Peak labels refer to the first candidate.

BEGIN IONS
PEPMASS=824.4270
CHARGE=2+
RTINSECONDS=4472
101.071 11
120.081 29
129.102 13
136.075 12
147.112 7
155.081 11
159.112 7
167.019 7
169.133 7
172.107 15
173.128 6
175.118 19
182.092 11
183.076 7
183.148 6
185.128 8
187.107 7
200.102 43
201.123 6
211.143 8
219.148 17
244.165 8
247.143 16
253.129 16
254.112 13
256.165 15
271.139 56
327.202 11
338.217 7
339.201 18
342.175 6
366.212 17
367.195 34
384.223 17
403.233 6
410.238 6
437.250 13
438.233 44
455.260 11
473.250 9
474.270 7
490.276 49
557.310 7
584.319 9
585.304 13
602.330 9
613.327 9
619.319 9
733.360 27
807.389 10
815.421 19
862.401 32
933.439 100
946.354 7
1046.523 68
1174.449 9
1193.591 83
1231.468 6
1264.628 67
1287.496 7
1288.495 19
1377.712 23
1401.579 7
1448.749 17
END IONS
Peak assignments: y1 +R 175.118; y4 +PFA 490.276; y5 +E 619.319; y6 +N 733.360; y7 +E 862.401; y8 +A 933.439; y9 +I 1046.523; y10 +F 1193.591; y11 +A 1264.628; y12 +L 1377.712; y13 +A 1448.749; b2 +QA 200.102; b3 +A 271.139; b4 +L 384.223; b5 +A 455.260; b6 +F 602.330; y4-NH3 473.250; b2-H2O 182.092; b2-NH3 183.076; b3-H2O 253.129; b3-NH3 254.112; b4-H2O 366.212; b4-NH3 367.195; b5-H2O 437.250; b5-NH3 438.233; b6-H2O 584.319; b6-NH3 585.304; a1 101.071; a2 172.107; p-H2O^2 815.421; int. AL 185.128; int. AAL 256.165; int. AALA 327.202; int. ALAF 403.233; Imm-F 120.081
Proposed peptide: QAALAFIAENEPFAR (99%)
PTMs: none
Chemical formula: C75H114N20O22
Intensity explained: 78%
Bonds covered: 11 of 14
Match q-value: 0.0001
Organism: Vibrio cholerae
Measured neutral mass: 1646.839 Da
Order taken from the database: Q1-A2, P12-A14

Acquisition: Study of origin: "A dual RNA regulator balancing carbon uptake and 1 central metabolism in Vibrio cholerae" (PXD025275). Source species: Vibrio cholerae O1 biovar El Tor str. N16961. Anti-FLAG co-immunoprecipitation from mid-log LB cultures; SP3 cleanup, reduction, alkylation, trypsin digestion; nanoLC on Acclaim PepMap C18 (50 cm) coupled to Q Exactive Plus; Proteome Discoverer SequestHT search. Experimental condition: material: cell lysate immunoprecipitate; genotype: wild type with SPA-tagged vcdP over-expression plasmid; treatment: anti-FLAG pull-down; medium: LB; time: mid-log phase. The sample was digested using trypsin. Note that the data were acquired on Q Exactive Plus with HCD fragmentation.